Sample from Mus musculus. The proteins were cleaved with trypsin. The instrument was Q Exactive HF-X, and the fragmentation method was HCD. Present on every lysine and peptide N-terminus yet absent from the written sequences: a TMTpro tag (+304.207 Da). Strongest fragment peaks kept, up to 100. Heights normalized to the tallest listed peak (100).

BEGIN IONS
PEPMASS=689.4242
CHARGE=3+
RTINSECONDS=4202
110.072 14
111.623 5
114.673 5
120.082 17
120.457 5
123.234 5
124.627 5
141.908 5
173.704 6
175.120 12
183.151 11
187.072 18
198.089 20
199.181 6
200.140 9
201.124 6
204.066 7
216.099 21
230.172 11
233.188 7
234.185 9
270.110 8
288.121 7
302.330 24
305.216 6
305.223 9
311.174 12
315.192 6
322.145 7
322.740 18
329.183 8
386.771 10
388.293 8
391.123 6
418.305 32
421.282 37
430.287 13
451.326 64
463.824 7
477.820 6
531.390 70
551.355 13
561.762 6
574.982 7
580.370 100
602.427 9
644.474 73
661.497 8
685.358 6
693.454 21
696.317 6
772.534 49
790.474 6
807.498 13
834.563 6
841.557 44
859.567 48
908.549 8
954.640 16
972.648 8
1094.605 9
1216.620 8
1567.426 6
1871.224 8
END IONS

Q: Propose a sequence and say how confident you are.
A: LLLQSIGETNIEK
Posterior probability: 99%

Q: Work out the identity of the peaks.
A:
187.072  internal-GE
198.089  internal-QS-H2O
201.124  internal-SI
216.099  internal-QS
270.110  internal-GET-H2O
288.121  internal-GET
305.216  whole tag
311.174  internal-LQS-H2O
329.183  internal-LQS
418.305  b1
451.326  y1
531.390  b2
580.370  y2
644.474  b3
693.454  y3
772.534  b4
790.474  y4-NH3
807.498  y4
841.557  b5-H2O
859.567  b5
908.549  y5
954.640  b6-H2O
972.648  b6
1094.605  y7

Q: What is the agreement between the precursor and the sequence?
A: theoretical_mz=689.4166; error=+11.0 ppm.

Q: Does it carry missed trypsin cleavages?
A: None.

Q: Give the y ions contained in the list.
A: y1, y2, y3, y4, y5 and y7.